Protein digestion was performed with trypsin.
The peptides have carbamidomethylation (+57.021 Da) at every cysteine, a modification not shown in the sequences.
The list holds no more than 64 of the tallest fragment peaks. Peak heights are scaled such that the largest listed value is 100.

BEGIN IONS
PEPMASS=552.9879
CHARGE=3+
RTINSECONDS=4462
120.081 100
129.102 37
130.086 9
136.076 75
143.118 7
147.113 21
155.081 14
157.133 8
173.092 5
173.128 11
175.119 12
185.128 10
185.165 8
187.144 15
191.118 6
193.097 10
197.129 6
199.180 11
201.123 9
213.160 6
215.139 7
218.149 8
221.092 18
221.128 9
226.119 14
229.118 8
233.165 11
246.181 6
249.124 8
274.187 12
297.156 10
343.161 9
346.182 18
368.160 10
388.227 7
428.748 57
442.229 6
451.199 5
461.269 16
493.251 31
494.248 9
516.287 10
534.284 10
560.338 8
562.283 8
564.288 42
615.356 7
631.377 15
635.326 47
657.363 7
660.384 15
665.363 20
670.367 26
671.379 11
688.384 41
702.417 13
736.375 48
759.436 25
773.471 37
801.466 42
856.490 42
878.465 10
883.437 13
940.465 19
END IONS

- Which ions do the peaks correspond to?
  129.10  y1-H2O
130.09  y1-NH3
147.11  y1
201.12  b3(2+)
226.12  int PGA
246.18  y2
297.16  int PGAA
428.75  y9(2+)
461.27  y4
560.34  y5
631.38  y6
660.38  a6
670.37  b6-H2O
688.38  b6
702.42  y7
759.44  y8
773.47  a7
801.47  b7
856.49  y9

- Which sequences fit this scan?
  RIMLSSLPGAAVSQVK - high
Further peaks fit a co-eluting peptide: YGFTAAFGGGR [z=2] - y1 175.12, b2 221.09, y4 346.18, b3 368.16, y5 493.25, y6 564.29, y7 635.33, y8 736.38, y9 883.44, y10 940.47